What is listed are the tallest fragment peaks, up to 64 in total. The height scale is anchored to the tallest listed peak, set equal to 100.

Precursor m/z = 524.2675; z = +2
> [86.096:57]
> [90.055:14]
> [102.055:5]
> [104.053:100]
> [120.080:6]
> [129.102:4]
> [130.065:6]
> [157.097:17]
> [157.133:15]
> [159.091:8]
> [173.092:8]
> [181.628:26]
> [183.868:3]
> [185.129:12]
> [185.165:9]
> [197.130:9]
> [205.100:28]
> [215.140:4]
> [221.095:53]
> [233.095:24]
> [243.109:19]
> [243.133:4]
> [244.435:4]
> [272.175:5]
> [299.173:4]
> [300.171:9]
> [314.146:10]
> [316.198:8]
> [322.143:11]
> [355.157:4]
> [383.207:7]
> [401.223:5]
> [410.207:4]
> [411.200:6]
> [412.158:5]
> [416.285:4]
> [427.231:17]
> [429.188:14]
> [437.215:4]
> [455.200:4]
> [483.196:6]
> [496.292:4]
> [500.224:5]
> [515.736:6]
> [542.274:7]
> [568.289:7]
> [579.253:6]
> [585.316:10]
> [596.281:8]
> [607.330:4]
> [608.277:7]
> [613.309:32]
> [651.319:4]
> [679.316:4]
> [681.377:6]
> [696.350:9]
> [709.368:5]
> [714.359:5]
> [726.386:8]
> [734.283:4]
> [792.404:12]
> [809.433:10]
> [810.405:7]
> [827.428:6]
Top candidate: LANQWLTMA
Conf.: firm
PTMs: none; Molecular formula: C47H74N12O13S; Precursor mass error: -1.4 ppm; Bond coverage: 7 of 8; From protein: ATP synthase epsilon chain, chloroplastic (atpE, P09468); Species: Arabidopsis thaliana; Residues the ladder does not order: L1-A2
Ions assigned: 86.096 is imm. L/I, 90.055 is y1, 104.053 is imm. M, 157.133 is a2, 159.091 is imm. W, 185.129 is b2, 197.130 is internal-LT-H2O, 205.100 is internal-TM-CO, 215.140 is internal-LT, 221.095 is y2, 233.095 is internal-TM, 243.109 is internal-NQ, 272.175 is internal-WL-CO, 299.173 is b3, 300.171 is internal-WL, 314.146 is internal-ANQ, 322.143 is y3, 410.207 is b4-NH3, 427.231 is b4, 429.188 is internal-NQW, 500.224 is internal-ANQW, 542.274 is internal-NQWL, 585.316 is a5, 596.281 is b5-NH3, 613.309 is b5, 709.368 is b6-NH3, 726.386 is b6, 809.433 is b7-H2O, 810.405 is b7-NH3

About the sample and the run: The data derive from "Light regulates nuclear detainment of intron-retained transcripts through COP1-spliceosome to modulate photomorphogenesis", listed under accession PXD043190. Source species: Arabidopsis thaliana. Recorded for this sample: genotype: DCS1 overexpression (YFP tag); treatment: immunoprecipitation bait DCS1 (YFP tag). The enzyme used for digestion was trypsin. The measurements used Orbitrap Fusion as the mass spectrometer and HCD for fragmentation.